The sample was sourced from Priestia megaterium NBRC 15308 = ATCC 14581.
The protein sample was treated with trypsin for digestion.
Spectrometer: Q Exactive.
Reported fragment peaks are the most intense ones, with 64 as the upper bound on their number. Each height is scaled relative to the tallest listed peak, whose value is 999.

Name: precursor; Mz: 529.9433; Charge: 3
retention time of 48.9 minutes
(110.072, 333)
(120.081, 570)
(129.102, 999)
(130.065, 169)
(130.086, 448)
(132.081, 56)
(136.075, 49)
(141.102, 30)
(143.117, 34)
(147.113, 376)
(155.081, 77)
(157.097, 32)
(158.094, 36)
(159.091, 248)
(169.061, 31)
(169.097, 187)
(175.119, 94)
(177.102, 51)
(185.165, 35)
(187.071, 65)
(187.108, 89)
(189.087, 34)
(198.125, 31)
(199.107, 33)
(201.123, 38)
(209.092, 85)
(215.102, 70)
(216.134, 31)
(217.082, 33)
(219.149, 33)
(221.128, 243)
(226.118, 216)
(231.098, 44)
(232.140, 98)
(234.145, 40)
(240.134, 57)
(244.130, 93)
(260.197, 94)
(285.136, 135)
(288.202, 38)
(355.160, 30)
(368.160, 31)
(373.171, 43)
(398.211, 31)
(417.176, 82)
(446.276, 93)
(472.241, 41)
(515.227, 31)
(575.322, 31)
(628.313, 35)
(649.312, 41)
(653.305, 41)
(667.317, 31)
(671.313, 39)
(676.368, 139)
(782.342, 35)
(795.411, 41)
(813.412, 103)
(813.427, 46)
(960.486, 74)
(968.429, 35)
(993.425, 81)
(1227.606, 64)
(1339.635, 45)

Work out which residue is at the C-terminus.
Lysine [K].

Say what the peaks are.
y1-H2O at 129.102, imm(F) at 120.081, y1-NH3 at 130.086, y1 at 147.113, imm(H) at 110.072, imm(W) at 159.091, y5 at 676.368, internal FH at 285.136, y2 at 260.197, y3 at 446.276, internal DK at 244.130, a2 at 187.108, internal TEW at 417.176, y7 at 960.486, b2 at 215.102, internal EG at 187.071, y10-H2O at 1227.606, y6 at 813.427, internal TE at 231.098, internal DKE at 373.171, y6-H2O at 795.411, b4 at 472.241, internal GV at 157.097, y6-H2O^2+ at 398.211, y4 at 575.322, internal FHTE at 515.227, internal EG-H2O at 169.061, internal DK-CO at 216.134, internal DKE-H2O at 355.160

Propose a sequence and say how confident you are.
VDKEGVFHTEWLK
Est. probability: 99%

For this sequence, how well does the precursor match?
The mass error is -0.8 ppm, as the calculated m/z is 529.9437.

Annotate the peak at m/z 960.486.
The peak at m/z 960.486 belongs to y7, i.e. the last 7 residues (FHTEWLK), charge 1+.